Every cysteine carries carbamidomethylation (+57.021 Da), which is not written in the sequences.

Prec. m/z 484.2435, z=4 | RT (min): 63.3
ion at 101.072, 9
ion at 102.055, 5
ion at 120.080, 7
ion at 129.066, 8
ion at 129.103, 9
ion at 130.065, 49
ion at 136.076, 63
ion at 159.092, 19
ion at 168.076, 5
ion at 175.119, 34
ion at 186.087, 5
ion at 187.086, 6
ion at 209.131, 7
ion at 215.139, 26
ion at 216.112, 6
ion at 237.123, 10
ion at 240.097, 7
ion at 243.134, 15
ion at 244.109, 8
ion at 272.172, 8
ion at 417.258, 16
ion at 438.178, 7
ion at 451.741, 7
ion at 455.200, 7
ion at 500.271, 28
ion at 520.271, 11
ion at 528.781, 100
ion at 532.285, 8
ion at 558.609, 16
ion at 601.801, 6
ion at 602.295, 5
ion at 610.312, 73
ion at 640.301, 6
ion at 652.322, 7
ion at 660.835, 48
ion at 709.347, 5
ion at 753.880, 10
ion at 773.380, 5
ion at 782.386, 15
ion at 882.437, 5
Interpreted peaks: 175.119 (y1 +R); 417.258 (y3 +NK); 209.131 (y3^2+); 532.285 (y4 +D); 451.741 (y7^2+ +VRD); 500.271 (y8^2+ +P); 528.781 (y9^2+ +G); 610.312 (y10^2+ +Y); 660.835 (y11^2+ +T); 753.880 (y12^2+ +W); 782.386 (y13^2+ +G); 243.134 (b2 +IE); 520.271 (y9-17^2+); 601.801 (y10-17^2+); 652.322 (y11-17^2+); 773.380 (y13-18^2+); 215.139 (a2); 186.087 (QG internal); 216.112 (GW-28 internal); 244.109 (GW internal); 101.072 (imm Q); 102.055 (imm E); 136.076 (imm Y); 159.092 (imm W)
Assignment: IEQGWTYGPVRDDNKR [0.99]
Molecular formula: C84H128N26O27 | Bonds covered: 11 of 15 | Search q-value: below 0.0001 | Protein: Ryanodine receptor 1 (Ryr1, E9PZQ0) | Taxon: Mus musculus | Order not shown by the fragments: I1-E2, V10-D12, N14-K15

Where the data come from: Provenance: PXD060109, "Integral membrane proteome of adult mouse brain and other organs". Source organism: Mus musculus. Sample conditions: genotype: wild type; material: skeletal muscle; extract: integral membrane fraction (carbonate-extracted); time: adult. Proteins were cut into peptides with trypsin.